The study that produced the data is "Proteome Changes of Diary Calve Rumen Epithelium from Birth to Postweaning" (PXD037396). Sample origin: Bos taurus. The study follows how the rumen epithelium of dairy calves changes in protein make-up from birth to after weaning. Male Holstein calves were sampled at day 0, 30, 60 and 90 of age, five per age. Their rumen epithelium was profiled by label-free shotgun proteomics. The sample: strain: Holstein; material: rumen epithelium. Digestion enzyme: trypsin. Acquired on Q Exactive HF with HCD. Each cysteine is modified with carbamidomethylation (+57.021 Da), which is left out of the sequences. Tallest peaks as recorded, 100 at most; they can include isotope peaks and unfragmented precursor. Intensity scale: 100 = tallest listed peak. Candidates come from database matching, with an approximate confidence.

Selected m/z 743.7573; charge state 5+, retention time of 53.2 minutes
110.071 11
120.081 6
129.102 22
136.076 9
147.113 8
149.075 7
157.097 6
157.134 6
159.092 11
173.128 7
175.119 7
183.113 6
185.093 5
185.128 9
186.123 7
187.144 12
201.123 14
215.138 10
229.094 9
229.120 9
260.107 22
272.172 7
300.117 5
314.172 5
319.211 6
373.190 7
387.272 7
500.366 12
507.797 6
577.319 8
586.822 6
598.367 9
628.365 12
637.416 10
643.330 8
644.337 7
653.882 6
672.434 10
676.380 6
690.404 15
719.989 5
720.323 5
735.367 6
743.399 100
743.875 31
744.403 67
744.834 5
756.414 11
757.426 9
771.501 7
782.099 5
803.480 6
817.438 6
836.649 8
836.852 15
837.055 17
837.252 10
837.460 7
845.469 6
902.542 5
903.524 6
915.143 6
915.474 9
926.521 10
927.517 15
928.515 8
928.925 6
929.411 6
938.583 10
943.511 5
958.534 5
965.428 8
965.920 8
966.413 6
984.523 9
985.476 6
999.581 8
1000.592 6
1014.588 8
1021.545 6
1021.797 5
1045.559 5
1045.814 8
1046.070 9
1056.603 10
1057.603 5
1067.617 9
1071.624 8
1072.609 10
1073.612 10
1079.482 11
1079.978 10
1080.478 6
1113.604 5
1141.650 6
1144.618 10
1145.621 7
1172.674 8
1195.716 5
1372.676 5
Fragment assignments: 147.113 (y1 +K) | 187.144 (y3^2+ +LI) | 672.434 (y6 +LDA) | 771.501 (y7 +V) | 902.542 (y8 +M) | 999.581 (y9 +P) | 1056.603 (y10 +G) | 965.428 (b16^2+) | 1079.482 (b18^2+ +ID) | 719.989 (b18^3+) | 129.102 (y1-18) | 110.071 (H immonium) | 136.076 (Y immonium) | 159.092 (W immonium) | 720.323 (b18^3+ M+1) | 1000.592 (y9 M+1) | 1057.603 (y10 M+1) | 1079.978 (b18^2+ M+1) | 1080.478 (b18^2+ M+2)
Putative peptide: WDPDKTGDKPHMQTYEIDLNNCGPMVLDALIK [high, 90%]
Modifications: only the fixed ones | Molecular formula: C162H252N42O52S3 | Calculated mass: 3713.7528 Da | Precursor mass error: -0.7 ppm | Matched intensity: 17% | Backbone bonds with an ion: 9 of 31 | From protein: Succinate dehydrogenase [ubiquinone] iron-sulfur subunit, mitochondrial (SDHB, Q3T189) | Location: 47-78 | Taxon: Bos taurus | Measured neutral mass: 3713.750 Da | Stretches of unproven order: W1-E16, I17-D18, L19-C22, L27-A29